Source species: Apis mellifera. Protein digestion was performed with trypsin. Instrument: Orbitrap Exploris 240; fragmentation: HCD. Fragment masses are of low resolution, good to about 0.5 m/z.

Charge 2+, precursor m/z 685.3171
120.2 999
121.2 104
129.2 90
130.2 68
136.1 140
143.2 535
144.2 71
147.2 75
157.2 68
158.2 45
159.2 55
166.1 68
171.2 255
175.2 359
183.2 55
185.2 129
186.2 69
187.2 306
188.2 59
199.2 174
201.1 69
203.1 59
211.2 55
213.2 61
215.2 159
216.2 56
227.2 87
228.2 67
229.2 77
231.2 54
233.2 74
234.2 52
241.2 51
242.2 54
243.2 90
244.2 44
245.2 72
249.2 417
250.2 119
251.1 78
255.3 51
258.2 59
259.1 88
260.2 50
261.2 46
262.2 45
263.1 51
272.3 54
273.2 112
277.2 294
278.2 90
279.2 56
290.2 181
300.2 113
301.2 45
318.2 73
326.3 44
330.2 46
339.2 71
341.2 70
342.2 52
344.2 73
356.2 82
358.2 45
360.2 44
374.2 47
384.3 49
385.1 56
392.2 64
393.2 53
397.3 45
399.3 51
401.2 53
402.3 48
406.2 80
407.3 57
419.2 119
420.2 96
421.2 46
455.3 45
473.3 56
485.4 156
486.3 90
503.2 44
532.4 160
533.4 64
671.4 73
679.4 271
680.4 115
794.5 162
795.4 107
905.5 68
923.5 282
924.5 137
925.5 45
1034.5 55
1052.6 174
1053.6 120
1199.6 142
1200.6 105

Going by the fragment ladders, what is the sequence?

The neutral mass is 1368.620 Da for the 2+ precursor at m/z 685.3171.

y series, reading in from the C-terminus, initial value water plus a proton (19.018):
y1 175.2: +156.2 = R
y3 419.2: +244.0 = perhaps D + E, or F + P, or L/I + M, or M(+15.99) + P (order unknown)
y4 532.4: +113.2 = L/I
y5 679.4: +147.0 = F
y6 794.5: +115.1 = D
y7 923.5: +129.0 = E
y8 1052.6: +129.1 = E
y9 1199.6: +147.0 = F
The last y ion falls 170.0 short of MH+, which corresponds to perhaps A + V, or G + L/I (order unknown)

b series, N-terminal end first, starting from the mass of a proton (1.007):
b2 171.2: +170.2 = perhaps A + V, or G + L/I (order unknown)
b3 318.2: +147.0 = F

That gives <gap 170.2>FEEDFL<gap 244.0>R; these steps do not settle the rest. Any L could be I.

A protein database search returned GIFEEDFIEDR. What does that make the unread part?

Gap 170.2 -> GI (170.106)
Gap 244.0 -> ED (244.070)
The whole peptide comes to 1368.620 Da, against 1368.620 measured.

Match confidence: very high
Assignments: 175.2 [y1] | 419.2 [y3] | 532.4 [y4] | 679.4 [y5] | 794.5 [y6] | 923.5 [y7] | 1052.6 [y8] | 1199.6 [y9] | 171.2 [b2] | 318.2 [b3] | 157.2 [y1-H2O] | 272.3 [y2-H2O] | 273.2 [y2-NH3] | 401.2 [y3-H2O] | 905.5 [y7-H2O] | 1034.5 [y8-H2O] | 300.2 [b3-H2O] | 143.2 [a2] | 290.2 [y2 or a3] | 120.2 [immonium F] | 533.4 [y4 iso1] | 680.4 [y5 iso1] | 795.4 [y6 iso1] | 924.5 [y7 iso1] | 1053.6 [y8 iso1] | 1200.6 [y9 iso1]